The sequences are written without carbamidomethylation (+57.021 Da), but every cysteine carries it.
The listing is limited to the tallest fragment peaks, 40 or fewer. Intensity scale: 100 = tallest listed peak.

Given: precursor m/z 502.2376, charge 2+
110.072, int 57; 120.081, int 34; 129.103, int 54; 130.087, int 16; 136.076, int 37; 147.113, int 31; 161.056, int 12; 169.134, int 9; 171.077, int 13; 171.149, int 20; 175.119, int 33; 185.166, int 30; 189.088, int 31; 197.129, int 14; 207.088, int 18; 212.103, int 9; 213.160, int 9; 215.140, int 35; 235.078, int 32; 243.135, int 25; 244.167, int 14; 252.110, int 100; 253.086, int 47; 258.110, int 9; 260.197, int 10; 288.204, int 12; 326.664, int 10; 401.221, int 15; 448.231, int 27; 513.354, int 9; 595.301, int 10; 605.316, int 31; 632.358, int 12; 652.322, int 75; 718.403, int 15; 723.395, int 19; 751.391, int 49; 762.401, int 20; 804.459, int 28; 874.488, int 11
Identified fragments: 253.09 y2, 252.11 b2, 448.23 b4, 595.30 b5, 652.32 b6, 326.66 b6^2+, 751.39 b7, 189.09 y2-64, 235.08 y2-18, 723.40 a7, 169.13 internal PV-28, 197.13 internal PV, 212.10 internal NP, 401.22 internal PVFG, 110.07 immonium H, 120.08 immonium F
ID: HNPVFGVM(+15.99)S
Confidence in the match: firm, 99%
Also possible: none
Modifications: oxidation on M8 | Error: +1.3 ppm | Bonds covered: 5 of 8 | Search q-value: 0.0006 | Measured neutral mass: 1002.461 Da | Stretches of unproven order: H1-N2, P3-V4, M8-S9

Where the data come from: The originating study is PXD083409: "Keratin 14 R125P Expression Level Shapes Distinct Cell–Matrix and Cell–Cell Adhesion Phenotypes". In terms of species, the sample is from Homo sapiens. The sample: material: integrin adhesion complexes from keratinocytes; time: 72 h culture; extract: DTBP-crosslinked integrin adhesion complex isolation, in-gel trypsin digestion. The digestion used trypsin. Measured on Q Exactive HF.